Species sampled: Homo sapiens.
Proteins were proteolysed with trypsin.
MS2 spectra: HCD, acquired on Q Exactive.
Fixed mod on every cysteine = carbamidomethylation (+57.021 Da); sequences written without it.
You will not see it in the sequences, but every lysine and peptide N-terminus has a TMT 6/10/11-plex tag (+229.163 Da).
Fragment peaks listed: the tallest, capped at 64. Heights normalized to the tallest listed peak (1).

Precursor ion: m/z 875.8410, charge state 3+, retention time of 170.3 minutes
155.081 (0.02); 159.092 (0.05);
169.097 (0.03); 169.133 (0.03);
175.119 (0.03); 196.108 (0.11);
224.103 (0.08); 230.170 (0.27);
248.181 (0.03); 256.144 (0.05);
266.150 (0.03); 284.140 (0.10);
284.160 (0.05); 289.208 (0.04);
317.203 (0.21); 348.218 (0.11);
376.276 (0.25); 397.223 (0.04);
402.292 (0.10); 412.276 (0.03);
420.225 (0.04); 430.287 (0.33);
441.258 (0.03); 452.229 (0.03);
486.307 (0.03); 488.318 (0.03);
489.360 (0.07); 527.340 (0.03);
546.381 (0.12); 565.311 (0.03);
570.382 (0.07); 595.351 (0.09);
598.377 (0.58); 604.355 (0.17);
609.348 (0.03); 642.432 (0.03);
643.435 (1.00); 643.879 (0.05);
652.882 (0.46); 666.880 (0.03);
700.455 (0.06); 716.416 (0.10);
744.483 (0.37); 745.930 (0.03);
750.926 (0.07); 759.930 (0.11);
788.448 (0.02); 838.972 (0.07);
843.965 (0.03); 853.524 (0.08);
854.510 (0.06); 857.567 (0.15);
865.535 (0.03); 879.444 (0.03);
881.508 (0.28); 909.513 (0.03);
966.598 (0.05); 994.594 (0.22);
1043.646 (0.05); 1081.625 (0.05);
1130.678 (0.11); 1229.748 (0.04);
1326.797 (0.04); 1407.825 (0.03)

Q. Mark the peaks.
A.
376.276  y1 +K
489.360  y2 +L
546.381  y3 +G
643.435  y4 +P
744.483  y5 +T
857.567  y6 +I
1043.646  y7 +W
1130.678  y8 +S
1229.748  y9 +V
1326.797  y10 +P
317.203  b1 +S
430.287  b2 +L
527.340  b3 +P
598.377  b4 +A
881.508  b6 +PW
994.594  b7 +L
1081.625  b8 +S
412.276  b2-18
289.208  a1
402.292  a2
570.382  a4
966.598  a7
155.081  int(PG)
169.097  int(PA)
256.144  int(PW-28)
266.150  int(PAP)
284.140  int(PW)
284.160  int(PVS)
397.223  int(PWL)
452.229  int(PAPW)
565.311  int(PAPWL)
159.092  immonium W
230.170  tag ion

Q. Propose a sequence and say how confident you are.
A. SLPAPWLSM(ox)APVSWITPGLK (prob. 0.90)